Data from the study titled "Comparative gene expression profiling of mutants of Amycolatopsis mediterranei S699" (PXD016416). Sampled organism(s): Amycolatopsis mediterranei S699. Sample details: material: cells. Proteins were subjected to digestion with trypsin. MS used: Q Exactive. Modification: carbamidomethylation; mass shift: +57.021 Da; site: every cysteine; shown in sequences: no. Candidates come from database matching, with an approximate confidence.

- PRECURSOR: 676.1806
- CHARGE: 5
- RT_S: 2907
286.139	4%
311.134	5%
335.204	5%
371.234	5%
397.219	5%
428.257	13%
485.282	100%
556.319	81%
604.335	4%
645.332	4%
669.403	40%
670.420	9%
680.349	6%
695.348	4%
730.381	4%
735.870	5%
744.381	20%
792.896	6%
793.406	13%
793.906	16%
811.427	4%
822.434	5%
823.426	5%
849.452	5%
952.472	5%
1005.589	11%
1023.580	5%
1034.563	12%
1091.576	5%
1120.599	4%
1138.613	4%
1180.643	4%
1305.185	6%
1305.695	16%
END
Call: VGGTIPHPITGEEAAGVVLLRPASAGTGVIAGGPVR
Confidence in the match: highly likely
Molecular formula: C149H250N44O45 | Monoisotopic mass: 3375.8627 Da | Error: +1.2 ppm | Intensity explained: 73% | Backbone bonds with an ion: 10 of 35 | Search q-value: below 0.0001 | Protein: Small ribosomal subunit protein uS5 (rpsE, A0A9R0NRB9) | Organism: Amycolatopsis mediterranei | Order not fixed by the main ion series: V1-I5, P6-A14, A15-G16, V18-R21, P22-G28, P34-R36
Marked peaks:
371.234: y3
485.282: y5
556.319: y6
669.403: y7
335.204: y7^2
428.257: b5
680.349: b14^2
744.381: b16^2
793.906: b17^2
1034.563: b21^2
1305.185: b28^2
1305.695: b28^2 M+1